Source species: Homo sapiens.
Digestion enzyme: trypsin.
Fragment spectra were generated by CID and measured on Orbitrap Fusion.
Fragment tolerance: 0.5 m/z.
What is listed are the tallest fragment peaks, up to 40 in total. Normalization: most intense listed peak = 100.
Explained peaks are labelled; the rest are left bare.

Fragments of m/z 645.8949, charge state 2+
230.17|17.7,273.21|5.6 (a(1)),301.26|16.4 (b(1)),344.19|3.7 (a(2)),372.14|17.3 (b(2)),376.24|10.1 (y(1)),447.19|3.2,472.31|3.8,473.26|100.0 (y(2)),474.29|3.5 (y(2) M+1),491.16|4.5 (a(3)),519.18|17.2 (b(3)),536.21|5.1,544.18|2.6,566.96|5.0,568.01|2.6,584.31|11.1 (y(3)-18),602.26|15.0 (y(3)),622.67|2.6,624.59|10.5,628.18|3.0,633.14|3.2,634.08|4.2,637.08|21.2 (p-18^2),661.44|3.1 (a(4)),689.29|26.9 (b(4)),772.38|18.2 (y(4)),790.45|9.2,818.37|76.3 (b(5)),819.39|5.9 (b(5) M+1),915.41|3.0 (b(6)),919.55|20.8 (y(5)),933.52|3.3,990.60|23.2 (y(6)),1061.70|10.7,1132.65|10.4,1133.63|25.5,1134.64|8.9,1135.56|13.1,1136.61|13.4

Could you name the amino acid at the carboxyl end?
Residue: lysine (K).

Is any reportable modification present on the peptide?
Yes, as follows: a TMT 6/10/11-plex tag on the N-terminus, acetylation on K4 and a TMT 6/10/11-plex tag on K7.

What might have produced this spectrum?
[+229.1629]-AAFK[+42.0106]EPK[+229.1629] - firm, 99%

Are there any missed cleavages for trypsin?
No missed sites.